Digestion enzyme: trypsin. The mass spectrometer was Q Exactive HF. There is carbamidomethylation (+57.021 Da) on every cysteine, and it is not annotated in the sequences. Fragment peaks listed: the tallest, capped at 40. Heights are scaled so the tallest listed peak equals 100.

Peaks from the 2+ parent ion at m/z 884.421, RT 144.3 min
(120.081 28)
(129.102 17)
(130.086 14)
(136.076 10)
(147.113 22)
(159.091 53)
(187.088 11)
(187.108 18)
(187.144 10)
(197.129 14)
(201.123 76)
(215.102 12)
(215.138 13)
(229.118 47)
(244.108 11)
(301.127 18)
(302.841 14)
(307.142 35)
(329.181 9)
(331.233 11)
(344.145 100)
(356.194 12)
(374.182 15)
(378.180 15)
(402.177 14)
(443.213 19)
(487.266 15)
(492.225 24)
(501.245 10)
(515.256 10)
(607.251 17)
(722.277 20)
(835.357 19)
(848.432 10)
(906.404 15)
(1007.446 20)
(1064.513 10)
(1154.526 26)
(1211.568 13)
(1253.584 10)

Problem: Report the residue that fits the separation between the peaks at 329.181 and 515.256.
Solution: The separation is 186.075, consistent with tryptophan (W) at residue mass 186.079.

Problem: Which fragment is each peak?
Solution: 147.11: y1 | 307.14: y2 | 378.18: y3 | 492.23: y4 | 607.25: y5 | 722.28: y6 | 835.36: y7 | 906.40: y8 | 1007.45: y9 | 1154.53: y10 | 1253.58: y11 | 215.14: b2 | 329.18: b4 | 515.26: b5 | 129.10: y1-H2O | 130.09: y1-NH3 | 197.13: b2-H2O | 187.14: a2 | 487.27: a5 | 201.12: LD-CO internal | 229.12: LD internal | 244.11: GW internal | 301.13: GGW internal | 344.15: LDD internal | 402.18: TGGW internal | 120.08: immonium F | 159.09: immonium W

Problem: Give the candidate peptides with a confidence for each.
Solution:
#1 LTGGWVFTALDDNACK	0.99

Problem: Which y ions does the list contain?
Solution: y1, y2, y3, y4, y5, y6, y7, y8, y9, y10 and y11.